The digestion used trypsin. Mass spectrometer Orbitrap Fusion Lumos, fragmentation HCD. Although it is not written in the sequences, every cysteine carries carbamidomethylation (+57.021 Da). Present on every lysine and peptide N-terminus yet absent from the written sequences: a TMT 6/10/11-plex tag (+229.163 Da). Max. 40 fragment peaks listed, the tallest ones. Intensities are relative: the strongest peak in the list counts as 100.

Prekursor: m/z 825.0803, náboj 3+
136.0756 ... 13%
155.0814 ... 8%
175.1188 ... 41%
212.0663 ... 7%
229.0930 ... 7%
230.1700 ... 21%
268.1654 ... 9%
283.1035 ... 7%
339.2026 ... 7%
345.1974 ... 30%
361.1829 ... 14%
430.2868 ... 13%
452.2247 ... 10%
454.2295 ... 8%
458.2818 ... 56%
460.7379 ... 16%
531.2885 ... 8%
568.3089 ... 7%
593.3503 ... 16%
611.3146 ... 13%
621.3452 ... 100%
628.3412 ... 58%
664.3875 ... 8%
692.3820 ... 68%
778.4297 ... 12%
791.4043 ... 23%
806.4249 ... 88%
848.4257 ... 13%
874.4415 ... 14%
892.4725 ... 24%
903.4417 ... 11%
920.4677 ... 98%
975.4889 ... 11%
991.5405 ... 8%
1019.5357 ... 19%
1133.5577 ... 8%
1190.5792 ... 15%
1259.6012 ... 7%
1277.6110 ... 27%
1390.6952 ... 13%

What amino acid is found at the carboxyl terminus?
Residue: arginine (R).

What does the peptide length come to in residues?
Residues: 21.

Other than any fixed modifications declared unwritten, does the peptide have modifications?
Yes, the peptide carries oxidation on M14.

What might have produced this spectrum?
DLYANNVLSGGTTM[+15.9949]YPGIADR
Match probability: 0.99
Lower-ranked matches: none found

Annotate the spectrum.
175.1188 = y(1)+ | 361.1829 = y(3)+ | 531.2885 = y(5)+ | 628.3412 = y(6)+ | 791.4043 = y(7)+ | 345.1974 = b(1)+ | 458.2818 = b(2)+ | 621.3452 = b(3)+ | 692.3820 = b(4)+ | 806.4249 = b(5)+ | 920.4677 = b(6)+ | 1019.5357 = b(7)+ | 611.3146 = y(6)-NH3+ | 874.4415 = y(8)-CH4SO+ | 975.4889 = y(9)-CH4SO+ | 1133.5577 = y(11)-CH4SO+ | 1190.5792 = y(12)-CH4SO+ | 1277.6110 = y(13)-CH4SO+ | 1390.6952 = y(14)-CH4SO+ | 903.4417 = b(6)-NH3+ | 430.2868 = a(2)+ | 593.3503 = a(3)+ | 664.3875 = a(4)+ | 778.4297 = a(5)+ | 892.4725 = a(6)+ | 991.5405 = a(7)+ | 155.0814 = int(PG) | 229.0930 = int(NN) | 268.1654 = int(PGI) | 339.2026 = int(PGIA) | 454.2295 = int(PGIAD) | 136.0756 = Imm-Y | 230.1700 = cleaved tag

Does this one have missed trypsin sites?
Missed cleavages: none.

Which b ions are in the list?
b1, b2, b3, b4, b5, b6 and b7.

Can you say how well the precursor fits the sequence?
Compared with the calculated m/z (825.0792), the error amounts to +1.3 ppm.

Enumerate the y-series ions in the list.
y1, y3, y5, y6 and y7.